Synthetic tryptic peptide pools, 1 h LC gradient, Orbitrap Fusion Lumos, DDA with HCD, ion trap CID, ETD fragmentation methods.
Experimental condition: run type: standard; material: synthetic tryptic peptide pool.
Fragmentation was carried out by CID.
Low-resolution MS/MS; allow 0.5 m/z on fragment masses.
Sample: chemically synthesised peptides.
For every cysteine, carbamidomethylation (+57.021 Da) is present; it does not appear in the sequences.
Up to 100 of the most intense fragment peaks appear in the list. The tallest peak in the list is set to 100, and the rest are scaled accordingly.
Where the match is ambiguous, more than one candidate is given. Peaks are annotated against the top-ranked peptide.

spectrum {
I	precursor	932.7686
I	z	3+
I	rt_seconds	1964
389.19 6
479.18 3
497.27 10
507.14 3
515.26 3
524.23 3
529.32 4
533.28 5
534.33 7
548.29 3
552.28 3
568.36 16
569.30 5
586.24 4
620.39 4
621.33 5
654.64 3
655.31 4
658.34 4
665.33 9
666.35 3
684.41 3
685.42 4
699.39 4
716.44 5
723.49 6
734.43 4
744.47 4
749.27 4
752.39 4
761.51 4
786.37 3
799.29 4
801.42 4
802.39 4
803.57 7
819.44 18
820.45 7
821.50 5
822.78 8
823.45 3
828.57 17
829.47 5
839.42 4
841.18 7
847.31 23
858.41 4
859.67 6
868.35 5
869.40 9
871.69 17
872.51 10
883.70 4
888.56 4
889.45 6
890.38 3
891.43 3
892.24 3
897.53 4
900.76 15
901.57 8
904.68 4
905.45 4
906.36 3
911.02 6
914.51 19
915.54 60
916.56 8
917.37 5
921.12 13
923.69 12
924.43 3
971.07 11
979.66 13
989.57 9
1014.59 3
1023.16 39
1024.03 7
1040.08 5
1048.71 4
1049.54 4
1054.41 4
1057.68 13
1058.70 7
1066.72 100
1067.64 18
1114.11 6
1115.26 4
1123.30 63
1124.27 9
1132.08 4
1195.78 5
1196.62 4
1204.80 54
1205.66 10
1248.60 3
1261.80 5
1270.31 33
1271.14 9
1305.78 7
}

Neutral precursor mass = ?
By the relation M = (m/z − 1.00728) × 3, M is 2795.284 Da.

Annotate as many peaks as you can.
533.28 -> y4, 819.44 -> y7 +GND, 828.57 -> y15^2, 871.69 -> y16^2 +S, 915.54 -> y17^2 +S, 979.66 -> y18^2 +Q, 1023.16 -> y19^2 +S, 1066.72 -> y20^2 +S, 1123.30 -> y21^2 +L, 1204.80 -> y22^2 +Y, 1270.31 -> y23^2 +M, 847.31 -> y23^3, 389.19 -> b3 +WAM, 552.28 -> b4 +Y, 665.33 -> b5 +L, 752.39 -> b6 +S, 839.42 -> b7 +S, 1054.41 -> b9 +QS, 989.57 -> b18^2, 1057.68 -> y20-18^2, 666.35 -> b5 isotope, 820.45 -> y7 isotope

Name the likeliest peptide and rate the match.
* WAMYLSSQSSPIHSSTVDGNDTERK (prob. 0.99)

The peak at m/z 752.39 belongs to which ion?
Ion: b6. m/z: 752.39. Corresponds to the first 6 residues (WAMYLS), charge 1+.

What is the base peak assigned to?
That peak, m/z 1066.72, is y20^2: the last 20 residues (SSQSSPIHSSTVDGNDTERK), charge 2+.

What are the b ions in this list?
b3, b4, b5, b6, b7, b9 and b18.

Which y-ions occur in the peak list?
y4, y7, y15, y16, y17, y18, y19, y20, y21, y22 and y23.